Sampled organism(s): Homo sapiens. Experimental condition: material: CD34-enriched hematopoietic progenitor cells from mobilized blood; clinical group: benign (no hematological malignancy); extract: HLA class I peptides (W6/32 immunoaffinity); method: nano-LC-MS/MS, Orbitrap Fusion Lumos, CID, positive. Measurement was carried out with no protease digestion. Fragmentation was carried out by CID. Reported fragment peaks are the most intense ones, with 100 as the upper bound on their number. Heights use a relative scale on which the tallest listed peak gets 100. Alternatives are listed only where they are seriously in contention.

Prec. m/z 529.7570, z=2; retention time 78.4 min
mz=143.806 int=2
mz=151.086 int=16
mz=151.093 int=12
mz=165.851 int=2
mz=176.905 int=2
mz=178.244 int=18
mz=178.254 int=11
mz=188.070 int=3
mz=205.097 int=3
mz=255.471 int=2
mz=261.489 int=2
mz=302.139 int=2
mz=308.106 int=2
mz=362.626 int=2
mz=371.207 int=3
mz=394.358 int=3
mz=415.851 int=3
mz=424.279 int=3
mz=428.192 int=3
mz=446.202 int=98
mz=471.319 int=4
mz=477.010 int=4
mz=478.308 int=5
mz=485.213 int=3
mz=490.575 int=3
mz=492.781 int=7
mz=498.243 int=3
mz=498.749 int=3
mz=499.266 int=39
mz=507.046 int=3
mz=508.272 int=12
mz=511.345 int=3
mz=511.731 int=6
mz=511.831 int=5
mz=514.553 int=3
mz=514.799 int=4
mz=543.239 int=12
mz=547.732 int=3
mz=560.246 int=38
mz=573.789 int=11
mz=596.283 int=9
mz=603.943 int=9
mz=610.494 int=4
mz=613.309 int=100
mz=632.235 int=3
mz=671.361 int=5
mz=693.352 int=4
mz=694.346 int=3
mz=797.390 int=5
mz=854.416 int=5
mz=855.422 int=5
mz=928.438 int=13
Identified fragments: 613.31 b5; 446.20 y4; 499.27 b4; 560.25 y5; 596.28 b5-NH3; 797.39 b7; 855.42 b8 13C; 854.42 b8; 428.19 y4-H2O; 205.10 y1; 371.21 b3
Putative IDs:
1. LAWQNPSGW - high
PTMs: none; Molecular formula: C50H67N13O13; Precursor error: +1.2 ppm; Intensity explained: 59%; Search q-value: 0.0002; From protein: Melanoma-associated antigen D1 (MAGED1, Q9Y5V3); Precursor neutral mass: 1057.499 Da